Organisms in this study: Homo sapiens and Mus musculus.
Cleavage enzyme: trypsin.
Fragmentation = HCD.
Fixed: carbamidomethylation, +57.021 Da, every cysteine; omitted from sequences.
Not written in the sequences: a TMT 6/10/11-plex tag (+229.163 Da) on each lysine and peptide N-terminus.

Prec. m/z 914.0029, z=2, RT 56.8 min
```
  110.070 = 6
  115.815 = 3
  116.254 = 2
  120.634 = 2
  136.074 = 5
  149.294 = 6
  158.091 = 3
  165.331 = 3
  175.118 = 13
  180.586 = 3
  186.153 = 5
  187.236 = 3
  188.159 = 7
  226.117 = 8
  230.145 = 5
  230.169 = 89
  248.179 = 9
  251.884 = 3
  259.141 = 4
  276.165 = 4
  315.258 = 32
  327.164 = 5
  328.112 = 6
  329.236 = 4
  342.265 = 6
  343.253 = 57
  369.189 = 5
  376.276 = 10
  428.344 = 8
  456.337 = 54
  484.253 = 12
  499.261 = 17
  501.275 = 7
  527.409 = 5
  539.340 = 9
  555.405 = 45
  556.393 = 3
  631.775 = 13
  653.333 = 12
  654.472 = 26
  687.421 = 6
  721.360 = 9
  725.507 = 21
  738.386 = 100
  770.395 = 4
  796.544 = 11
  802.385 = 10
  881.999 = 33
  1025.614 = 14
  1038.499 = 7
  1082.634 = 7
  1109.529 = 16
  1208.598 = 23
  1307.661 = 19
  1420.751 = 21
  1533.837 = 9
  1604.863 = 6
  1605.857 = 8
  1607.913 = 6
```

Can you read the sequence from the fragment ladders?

Converting the precursor at m/z 914.0029 (2+) to neutral mass gives 1825.991 Da.

y ladder, read from the C-terminal end, beginning with water plus a proton (19.018):
y1 175.118: +156.100 = R
y2 276.165: +101.047 = T
y4 501.275: +225.110 = maybe P + Q; order not shown
y? 802.385: +301.110 = maybe D + W; order not shown
Subtracting the last y ion from MH+: 1024.61 = a gap of unknown composition

b-ion series, N-terminus onward, starting at 1.007 (a proton):
b1 343.253: +342.246 = L/I with the terminal +229.16
b2 456.337: +113.084 = L/I
b3 555.405: +99.068 = V
b4 654.472: +99.067 = V
b5 725.507: +71.035 = A
b6 796.544: +71.037 = A
b8 1025.614: +229.070 = maybe D + N; order not shown
b9 1082.634: +57.020 = G

From b 1082.634, y 501.275 and the neutral mass: 244.10 = maybe M(+15.99) + P; order not shown

Result: LLVVAA{229.070}G{244.10}{225.110}TR, incomplete where a mass is shown. Each L may be isoleucine.

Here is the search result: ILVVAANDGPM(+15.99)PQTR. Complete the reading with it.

ND weighs 229.070, for the gap of 229.070.
PM(+15.99) weighs 244.088, for the gap of 244.10.
PQ weighs 225.111, for the gap of 225.110.
The whole peptide comes to 1825.992 Da, against 1825.991 measured.

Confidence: 99%
Peak labels: 738.386 is y7-CH4SO; 230.169 is tag ion; 343.253 is b1; 456.337 is b2; 555.405 is b3; 881.999 is precursor-CH4SO²⁺; 315.258 is a1; 654.472 is b4; 1208.598 is y12-CH4SO; 725.507 is b5; 1420.751 is y14-CH4SO; 1307.661 is y13-CH4SO; 1109.529 is y11-CH4SO; 1025.614 is b8; 175.118 is y1; 484.253 is y4-NH3; 796.544 is b6; 802.385 is y7; 1533.837 is b13-H2O; 226.117 is internal PQ; 428.344 is a2; 501.275 is y4; 1082.634 is b9; 327.164 is internal PQT; 527.409 is a3; 276.165 is y2; 259.141 is y2-NH3; 158.091 is y1-NH3